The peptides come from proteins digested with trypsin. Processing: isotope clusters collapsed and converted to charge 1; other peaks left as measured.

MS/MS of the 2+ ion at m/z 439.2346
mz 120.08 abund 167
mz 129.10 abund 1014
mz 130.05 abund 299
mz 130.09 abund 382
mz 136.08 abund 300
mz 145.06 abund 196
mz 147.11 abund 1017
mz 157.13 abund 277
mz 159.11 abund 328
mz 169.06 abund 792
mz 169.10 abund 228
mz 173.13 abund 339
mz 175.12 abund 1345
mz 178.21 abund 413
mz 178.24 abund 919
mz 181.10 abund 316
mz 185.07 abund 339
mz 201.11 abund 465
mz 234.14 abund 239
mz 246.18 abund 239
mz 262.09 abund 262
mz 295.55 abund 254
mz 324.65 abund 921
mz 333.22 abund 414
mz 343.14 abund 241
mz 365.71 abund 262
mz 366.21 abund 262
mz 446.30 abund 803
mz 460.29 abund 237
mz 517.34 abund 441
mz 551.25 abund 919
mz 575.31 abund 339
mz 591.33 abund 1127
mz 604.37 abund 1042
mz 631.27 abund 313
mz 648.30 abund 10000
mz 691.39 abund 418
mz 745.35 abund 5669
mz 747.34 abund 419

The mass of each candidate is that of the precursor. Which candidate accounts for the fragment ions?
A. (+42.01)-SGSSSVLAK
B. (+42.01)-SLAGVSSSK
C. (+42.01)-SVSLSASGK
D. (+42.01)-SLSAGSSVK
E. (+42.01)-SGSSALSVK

The answer is E. Matched b and y fragment ions: 5 for A, 3 for B, 2 for C, 4 for D and 8 for E.

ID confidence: 99%
What each peak is: y1-H2O at 129.10, b1 at 130.05, y1-NH3 at 130.09, y1 at 147.11, b2-H2O at 169.06, y2 at 246.18, y3 at 333.22, y8-H2O++ at 365.71, y4 at 446.30, y5 at 517.34, y6 at 604.37, y7 at 691.39